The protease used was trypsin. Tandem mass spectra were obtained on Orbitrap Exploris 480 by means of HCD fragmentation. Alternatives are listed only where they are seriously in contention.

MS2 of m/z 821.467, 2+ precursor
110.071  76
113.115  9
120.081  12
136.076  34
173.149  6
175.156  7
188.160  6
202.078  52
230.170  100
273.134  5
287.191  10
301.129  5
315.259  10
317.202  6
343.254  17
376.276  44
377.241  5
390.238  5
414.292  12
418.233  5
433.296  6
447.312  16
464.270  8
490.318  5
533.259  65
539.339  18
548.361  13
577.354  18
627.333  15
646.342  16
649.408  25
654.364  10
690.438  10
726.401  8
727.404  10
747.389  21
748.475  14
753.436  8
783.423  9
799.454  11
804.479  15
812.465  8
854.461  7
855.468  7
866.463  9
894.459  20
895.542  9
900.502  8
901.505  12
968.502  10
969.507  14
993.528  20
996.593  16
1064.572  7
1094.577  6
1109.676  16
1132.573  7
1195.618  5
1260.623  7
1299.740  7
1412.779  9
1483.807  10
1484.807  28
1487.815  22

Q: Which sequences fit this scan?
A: [TMT6plex]-GMDITFVTTAK[TMT6plex] (firm)

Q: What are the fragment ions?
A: {"immonium F": 120.081, "intact tag": 230.170, "b1": 287.191, "y1": 376.276, "a2": 390.238, "b2": 418.233, "y2": 447.312, "b3": 533.259, "y3": 548.361, "b4": 646.342, "y4": 649.408, "b5": 747.389, "y5": 748.475, "prec-H2O++": 812.465, "a6": 866.463, "b6": 894.459, "y6": 895.542, "b7": 993.528, "y7": 996.593, "b8": 1094.577, "y8": 1109.676, "b9": 1195.618}

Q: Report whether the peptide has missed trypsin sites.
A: No, none.

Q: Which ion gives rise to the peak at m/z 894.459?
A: Ion: b6. m/z: 894.459. Corresponds to the first 6 residues (GMDITF), charge 1+.

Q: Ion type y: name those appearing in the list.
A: y1, y2, y3, y4, y5, y6, y7 and y8.